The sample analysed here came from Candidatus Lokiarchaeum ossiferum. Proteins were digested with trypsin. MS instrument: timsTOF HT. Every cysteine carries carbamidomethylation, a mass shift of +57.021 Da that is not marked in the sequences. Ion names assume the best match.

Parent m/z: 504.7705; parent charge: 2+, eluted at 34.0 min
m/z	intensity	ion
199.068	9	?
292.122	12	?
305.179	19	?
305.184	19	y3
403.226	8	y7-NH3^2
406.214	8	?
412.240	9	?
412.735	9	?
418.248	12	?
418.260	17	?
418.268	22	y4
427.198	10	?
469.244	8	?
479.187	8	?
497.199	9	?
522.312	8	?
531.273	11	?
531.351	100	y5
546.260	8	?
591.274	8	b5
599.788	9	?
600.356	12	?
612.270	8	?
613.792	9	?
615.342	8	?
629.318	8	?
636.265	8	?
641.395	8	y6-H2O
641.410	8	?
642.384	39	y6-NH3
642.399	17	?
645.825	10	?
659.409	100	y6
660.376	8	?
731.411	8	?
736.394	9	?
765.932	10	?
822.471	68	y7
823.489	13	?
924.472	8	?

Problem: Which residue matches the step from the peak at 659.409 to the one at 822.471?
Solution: The interval measures 163.062 and matches tyrosine (Y), residue mass 163.063.

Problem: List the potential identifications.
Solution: DAYQIISAK
Confidence: 0.99

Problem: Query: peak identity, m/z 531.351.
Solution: It is y5 at m/z 531.351: the last 5 residues (IISAK), charge 1+.